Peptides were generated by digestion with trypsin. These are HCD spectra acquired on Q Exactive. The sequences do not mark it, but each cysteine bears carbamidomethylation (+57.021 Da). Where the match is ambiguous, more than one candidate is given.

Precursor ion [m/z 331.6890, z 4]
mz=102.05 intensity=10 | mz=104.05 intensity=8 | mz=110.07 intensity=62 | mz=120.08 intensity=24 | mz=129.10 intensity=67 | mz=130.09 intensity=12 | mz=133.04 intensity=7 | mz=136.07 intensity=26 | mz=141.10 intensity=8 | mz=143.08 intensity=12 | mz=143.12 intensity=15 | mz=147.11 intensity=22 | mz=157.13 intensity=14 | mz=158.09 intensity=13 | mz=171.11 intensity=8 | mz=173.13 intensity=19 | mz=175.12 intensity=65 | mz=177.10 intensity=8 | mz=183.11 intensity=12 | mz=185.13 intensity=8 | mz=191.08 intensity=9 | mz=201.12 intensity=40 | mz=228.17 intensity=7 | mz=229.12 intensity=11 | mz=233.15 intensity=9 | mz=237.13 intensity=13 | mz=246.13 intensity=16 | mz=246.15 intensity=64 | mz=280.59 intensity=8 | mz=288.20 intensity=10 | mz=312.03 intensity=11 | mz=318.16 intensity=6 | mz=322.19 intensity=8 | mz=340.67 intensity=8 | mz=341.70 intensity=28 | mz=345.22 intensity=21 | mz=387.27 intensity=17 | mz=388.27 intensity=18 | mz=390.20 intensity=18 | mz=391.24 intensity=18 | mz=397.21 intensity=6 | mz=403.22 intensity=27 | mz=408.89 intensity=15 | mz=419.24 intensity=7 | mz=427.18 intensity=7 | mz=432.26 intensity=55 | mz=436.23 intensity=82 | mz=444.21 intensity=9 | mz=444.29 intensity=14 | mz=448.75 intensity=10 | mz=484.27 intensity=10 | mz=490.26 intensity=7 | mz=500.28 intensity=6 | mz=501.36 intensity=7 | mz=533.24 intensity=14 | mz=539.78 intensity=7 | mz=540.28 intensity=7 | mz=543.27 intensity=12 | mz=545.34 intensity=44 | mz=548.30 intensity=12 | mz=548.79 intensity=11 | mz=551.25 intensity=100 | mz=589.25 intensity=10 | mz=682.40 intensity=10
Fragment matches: 102.05 imm. E, 110.07 imm. H, 158.09 y1-NH3, 175.12 y1, 228.17 b2, 246.15 y2, 341.70 y6++, 345.22 y3, 390.20 b7++, 391.24 y7++, 408.89 y11+++, 432.26 y4, 444.21 internal KEAD, 448.75 y8++, 484.27 y9++, 490.26 b9++, 539.78 y10-H2O++, 540.28 y10-NH3++, 543.27 b5, 545.34 y5, 548.79 y10++, 682.40 y6
Sequence: VKEADVHLSVAR (0.99)
Chemical formula: C57H98N18O18 | Calculated monoisotopic mass: 1322.7306 Da | Cleavages seen: 11 of 11 | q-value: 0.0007 | Neutral mass: 1322.727 Da | Order taken from the database: none